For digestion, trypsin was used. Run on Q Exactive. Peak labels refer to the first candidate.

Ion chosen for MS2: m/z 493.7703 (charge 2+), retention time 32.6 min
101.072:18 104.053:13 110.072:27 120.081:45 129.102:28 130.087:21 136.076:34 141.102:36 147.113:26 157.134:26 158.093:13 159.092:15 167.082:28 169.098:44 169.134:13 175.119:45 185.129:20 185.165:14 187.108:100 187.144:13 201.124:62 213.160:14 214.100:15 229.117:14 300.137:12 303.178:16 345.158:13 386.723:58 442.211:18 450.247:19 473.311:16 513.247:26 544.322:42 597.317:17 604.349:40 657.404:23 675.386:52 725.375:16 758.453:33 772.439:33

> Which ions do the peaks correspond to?
147.113 y(1) +K | 473.311 y(5) | 604.349 y(6) +M | 675.386 y(7) +A | 772.439 y(8) +P | 386.723 y(8)²⁺ | 129.102 y(1)-H2O | 130.087 y(1)-NH3 | 187.108 a(2) | 300.137 int(PAM) | 345.158 int(AMAA) | 442.211 int(PAMAA) | 513.247 int(PAMAAA) | 104.053 imm M

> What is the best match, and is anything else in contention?
- DVPAMAAALK	very strong, 99%
Probably mixed in: QMQFFGAR (2+, m/z 492.74): 175.119 y(1) | 303.178 y(3) | 450.247 y(4) | 597.317 y(5) | 725.375 y(6)